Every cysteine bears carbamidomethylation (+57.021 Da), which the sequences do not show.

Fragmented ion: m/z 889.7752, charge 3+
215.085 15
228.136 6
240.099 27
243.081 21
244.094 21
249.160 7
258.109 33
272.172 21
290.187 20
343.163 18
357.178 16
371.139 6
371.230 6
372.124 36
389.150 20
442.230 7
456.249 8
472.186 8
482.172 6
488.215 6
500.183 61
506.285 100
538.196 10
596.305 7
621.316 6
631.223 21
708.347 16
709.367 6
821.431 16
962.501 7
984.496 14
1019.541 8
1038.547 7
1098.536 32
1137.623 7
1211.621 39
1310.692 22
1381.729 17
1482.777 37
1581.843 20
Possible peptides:
  [-17.0265]-QMEQMLDQVVTAVLNYLSDPHPR (prob. 90%)
Modified residues: cyclisation to pyroglutamate on the N-terminus
Formula: C116H183N31O37S2
Theoretical neutral mass: 2666.2833 Da
Error: +7.7 ppm
Matched intensity: 91%
Cleavages seen: 17 of 22
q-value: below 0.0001
Fragment assignments: [(272.172, "y2+"), (506.285, "y4+"), (621.316, "y5+"), (708.347, "y6+"), (821.431, "y7+"), (984.496, "y8+"), (1098.536, "y9+"), (1211.621, "y10+"), (1310.692, "y11+"), (1381.729, "y12+"), (1482.777, "y13+"), (1581.843, "y14+"), (962.501, "y17++"), (243.081, "b2+"), (372.124, "b3+"), (500.183, "b4+"), (631.223, "b5+"), (482.172, "b4-H2O+"), (215.085, "a2+"), (472.186, "a4+"), (228.136, "QV internal"), (240.099, "EQ-H2O internal"), (244.094, "DQ internal"), (258.109, "EQ internal"), (343.163, "DQV internal"), (357.178, "LDQ internal"), (371.139, "MEQ-H2O internal"), (371.230, "VVTA internal"), (389.150, "MEQ internal"), (442.230, "DQVV internal"), (456.249, "LDQV internal"), (488.215, "QMLD internal")]

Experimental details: The sample originates from Bombyx mori. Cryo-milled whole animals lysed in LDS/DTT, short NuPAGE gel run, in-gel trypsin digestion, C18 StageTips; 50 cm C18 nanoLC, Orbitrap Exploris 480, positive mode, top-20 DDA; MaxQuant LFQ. The sample: material: whole animal; time: pupa, day 3 post-pupation; stage: pupa. The protease used was trypsin. Which instrument and fragmentation? Orbitrap Exploris 480 and HCD.